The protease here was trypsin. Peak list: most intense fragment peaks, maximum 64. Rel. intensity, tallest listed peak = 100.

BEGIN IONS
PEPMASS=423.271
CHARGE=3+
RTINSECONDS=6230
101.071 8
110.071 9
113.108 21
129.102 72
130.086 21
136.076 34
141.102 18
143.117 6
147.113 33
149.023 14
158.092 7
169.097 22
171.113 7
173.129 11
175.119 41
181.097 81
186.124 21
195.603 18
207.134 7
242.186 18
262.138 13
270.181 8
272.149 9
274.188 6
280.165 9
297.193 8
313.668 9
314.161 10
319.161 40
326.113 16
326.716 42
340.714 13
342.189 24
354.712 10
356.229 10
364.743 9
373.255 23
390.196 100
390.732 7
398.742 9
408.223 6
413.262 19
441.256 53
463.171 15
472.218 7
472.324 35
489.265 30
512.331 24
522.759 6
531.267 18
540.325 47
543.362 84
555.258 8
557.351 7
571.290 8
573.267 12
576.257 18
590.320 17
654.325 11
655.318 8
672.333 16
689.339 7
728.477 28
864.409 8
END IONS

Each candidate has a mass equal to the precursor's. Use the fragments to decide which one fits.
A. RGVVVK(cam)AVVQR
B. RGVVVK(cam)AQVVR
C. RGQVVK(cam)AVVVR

C, which is RGQVVK(cam)AVVVR. Number of matched b and y ions: 1 for A, 3 for B and 11 for C.

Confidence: fairly high, 90%
Fragment annotation: 101.071 immonium Q, 158.092 y(1)-NH3+, 175.119 y(1)+, 270.181 internal AVV, 274.188 y(2)+, 342.189 b(3)+, 354.712 b(6)-NH3++, 356.229 y(3)-NH3+, 364.743 y(6)++, 373.255 y(3)+, 398.742 b(7)++, 413.262 a(4)+, 441.256 b(4)+, 472.324 y(4)+, 512.331 a(5)+, 540.325 b(5)+, 543.362 y(5)+, 728.477 y(6)+